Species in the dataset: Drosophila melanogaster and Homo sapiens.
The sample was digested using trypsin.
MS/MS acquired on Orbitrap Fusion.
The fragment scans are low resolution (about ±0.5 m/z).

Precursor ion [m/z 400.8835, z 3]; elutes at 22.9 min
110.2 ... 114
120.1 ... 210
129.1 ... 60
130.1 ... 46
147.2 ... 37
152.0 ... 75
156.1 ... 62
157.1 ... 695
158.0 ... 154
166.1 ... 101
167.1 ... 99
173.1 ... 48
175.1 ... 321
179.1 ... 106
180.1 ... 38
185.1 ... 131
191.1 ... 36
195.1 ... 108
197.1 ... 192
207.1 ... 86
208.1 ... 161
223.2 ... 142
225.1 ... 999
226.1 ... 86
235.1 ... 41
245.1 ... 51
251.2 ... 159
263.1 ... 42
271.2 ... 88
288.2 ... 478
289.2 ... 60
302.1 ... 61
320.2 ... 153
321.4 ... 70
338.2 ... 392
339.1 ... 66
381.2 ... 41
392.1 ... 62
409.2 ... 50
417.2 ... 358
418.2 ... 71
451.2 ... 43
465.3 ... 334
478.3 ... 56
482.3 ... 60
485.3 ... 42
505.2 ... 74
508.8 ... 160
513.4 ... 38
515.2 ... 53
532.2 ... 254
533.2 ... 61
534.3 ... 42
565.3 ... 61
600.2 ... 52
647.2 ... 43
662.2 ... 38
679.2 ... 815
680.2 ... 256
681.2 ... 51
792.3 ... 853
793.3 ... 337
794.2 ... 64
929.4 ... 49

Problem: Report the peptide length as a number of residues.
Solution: Residue count: 10.

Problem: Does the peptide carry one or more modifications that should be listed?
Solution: No reportable modification.

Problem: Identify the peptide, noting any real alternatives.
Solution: ALSHLFDELR
Reliability: 0.99

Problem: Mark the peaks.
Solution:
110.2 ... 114 Imm-H
120.1 ... 210 Imm-F
129.1 ... 60 n/a
130.1 ... 46 n/a
147.2 ... 37 n/a
152.0 ... 75 n/a
156.1 ... 62 n/a
157.1 ... 695 a2 or y1-H2O
158.0 ... 154 n/a
166.1 ... 101 n/a
167.1 ... 99 n/a
173.1 ... 48 n/a
175.1 ... 321 y1
179.1 ... 106 n/a
180.1 ... 38 n/a
185.1 ... 131 b2
191.1 ... 36 n/a
195.1 ... 108 n/a
197.1 ... 192 n/a
207.1 ... 86 n/a
208.1 ... 161 n/a
223.2 ... 142 n/a
225.1 ... 999 n/a
226.1 ... 86 n/a
235.1 ... 41 n/a
245.1 ... 51 n/a
251.2 ... 159 n/a
263.1 ... 42 n/a
271.2 ... 88 y2-NH3
288.2 ... 478 y2
289.2 ... 60 n/a
302.1 ... 61 n/a
320.2 ... 153 n/a
321.4 ... 70 n/a
338.2 ... 392 n/a
339.1 ... 66 n/a
381.2 ... 41 a4
392.1 ... 62 n/a
409.2 ... 50 b4
417.2 ... 358 y3
418.2 ... 71 y3 13C
451.2 ... 43 n/a
465.3 ... 334 y7++
478.3 ... 56 n/a
482.3 ... 60 n/a
485.3 ... 42 n/a
505.2 ... 74 n/a
508.8 ... 160 y8++
513.4 ... 38 n/a
515.2 ... 53 y4-NH3
532.2 ... 254 y4
533.2 ... 61 y4 13C
534.3 ... 42 n/a
565.3 ... 61 y9++
600.2 ... 52 n/a
647.2 ... 43 n/a
662.2 ... 38 n/a
679.2 ... 815 y5
680.2 ... 256 y5 13C
681.2 ... 51 n/a
792.3 ... 853 y6
793.3 ... 337 y6 13C
794.2 ... 64 n/a
929.4 ... 49 y7

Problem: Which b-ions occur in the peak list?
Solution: b2 and b4.